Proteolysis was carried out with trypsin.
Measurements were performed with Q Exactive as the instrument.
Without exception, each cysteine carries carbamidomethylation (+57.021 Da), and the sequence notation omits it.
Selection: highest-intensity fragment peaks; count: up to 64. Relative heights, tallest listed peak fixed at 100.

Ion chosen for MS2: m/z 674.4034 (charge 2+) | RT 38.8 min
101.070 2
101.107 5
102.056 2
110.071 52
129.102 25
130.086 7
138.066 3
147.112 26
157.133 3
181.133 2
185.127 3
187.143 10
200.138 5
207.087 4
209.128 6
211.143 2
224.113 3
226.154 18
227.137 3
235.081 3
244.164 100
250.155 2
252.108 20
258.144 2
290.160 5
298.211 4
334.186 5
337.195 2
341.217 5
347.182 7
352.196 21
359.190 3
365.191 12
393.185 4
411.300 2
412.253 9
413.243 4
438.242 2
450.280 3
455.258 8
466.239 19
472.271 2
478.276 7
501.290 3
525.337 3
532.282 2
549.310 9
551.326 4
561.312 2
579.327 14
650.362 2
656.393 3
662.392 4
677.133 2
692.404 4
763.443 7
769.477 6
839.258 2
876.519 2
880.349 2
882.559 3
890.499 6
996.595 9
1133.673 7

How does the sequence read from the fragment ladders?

Precursor m/z 674.4034 at 2+ works out to 1346.792 Da neutral mass.

We read the y series from the C-terminus, starting from water plus a proton (19.018):
y1 147.112: +128.094 = K
y2 244.164: +97.052 = P
y3 359.190: +115.026 = D
y4 472.271: +113.081 = L/I
y6 656.393: +184.122 = a gap that fits A + L/I (order open)
y7 769.477: +113.084 = L/I
y8 882.559: +113.082 = L/I
y9 996.595: +114.036 = N
y10 1133.673: +137.078 = H
From: last y ion; to: whole peptide (MH+); difference: 214.13 = a gap that fits L/I + T (order open)

Start at 1.007 (a proton) and follow the b series from the N-terminus:
b? 352.196: +351.189 = unidentified residues
b? 466.239: +114.043 = N
b? 579.327: +113.088 = L/I
b? 692.404: +113.077 = L/I
b? 763.443: +71.039 = A
b? 876.519: +113.076 = L/I

Sequence with mass gaps: <214.13>HNLLALLDPK. Leu and Ile weigh the same, so both are written L.

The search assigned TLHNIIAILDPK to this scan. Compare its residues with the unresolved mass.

TL accounts for the 214.13 gap (calc. 214.132).
The peptide's calculated mass is 1346.792 Da.

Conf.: very strong
Labelled peaks:
y(1) 147.112
y(2) 244.164
y(3) 359.190
y(4) 472.271
y(6) 656.393
y(7) 769.477
y(8) 882.559
y(9) 996.595
y(10) 1133.673
b(3) 352.196
b(4) 466.239
b(5) 579.327
b(6) 692.404
b(7) 763.443
b(8) 876.519
y(1)-H2O 129.102
y(1)-NH3 130.086
y(2)-H2O 226.154
y(2)-NH3 227.137
b(3)-H2O 334.186
b(5)-H2O 561.312
a(2) 187.143
a(4) 438.242
a(5) 551.326
int IA-CO 157.133
int IA 185.127
int HN-CO 224.113
int HN 252.108
int IIA 298.211
int NII 341.217
int LHN 365.191
int NIIA 412.253
int LHNI 478.276
imm K 101.107
imm H 110.071